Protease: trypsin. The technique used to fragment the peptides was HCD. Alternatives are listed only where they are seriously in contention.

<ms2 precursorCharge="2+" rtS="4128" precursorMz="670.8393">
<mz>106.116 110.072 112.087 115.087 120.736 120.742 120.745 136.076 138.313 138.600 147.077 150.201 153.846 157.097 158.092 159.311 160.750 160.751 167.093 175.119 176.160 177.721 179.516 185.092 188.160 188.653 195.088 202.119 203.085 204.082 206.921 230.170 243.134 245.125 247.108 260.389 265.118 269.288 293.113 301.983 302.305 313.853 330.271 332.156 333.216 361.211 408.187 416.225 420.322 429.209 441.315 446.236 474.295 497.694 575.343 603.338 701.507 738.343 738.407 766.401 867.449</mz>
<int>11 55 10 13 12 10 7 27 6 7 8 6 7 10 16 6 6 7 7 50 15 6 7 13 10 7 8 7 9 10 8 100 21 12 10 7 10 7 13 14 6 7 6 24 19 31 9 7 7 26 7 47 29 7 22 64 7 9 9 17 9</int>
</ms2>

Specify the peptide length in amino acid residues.
9 amino acid residues.

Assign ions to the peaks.
112.087 imm R-NH3, 136.076 imm Y, 157.097 internal-PS-CO, 158.092 y1-NH3, 175.119 y1, 185.092 internal-PS, 230.170 tag ion, 243.134 internal-LE, 245.125 y2-NH3, 265.118 internal-EY-CO, 293.113 internal-EY, 332.156 y3-NH3, 333.216 a1, 361.211 b1, 429.209 y4-NH3, 446.236 y4, 474.295 b2, 575.343 a3, 603.338 b3, 738.343 y6, 738.407 a4, 766.401 b4

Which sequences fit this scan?
[+229.1629]-MLEYEPSSR, firm, 99%

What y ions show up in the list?
y1, y4 and y6.

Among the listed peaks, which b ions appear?
b1, b2, b3 and b4.

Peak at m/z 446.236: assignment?
m/z 446.236 is identified as y4, representing the last 4 residues (PSSR), charge 1+.

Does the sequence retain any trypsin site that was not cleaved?
None were missed.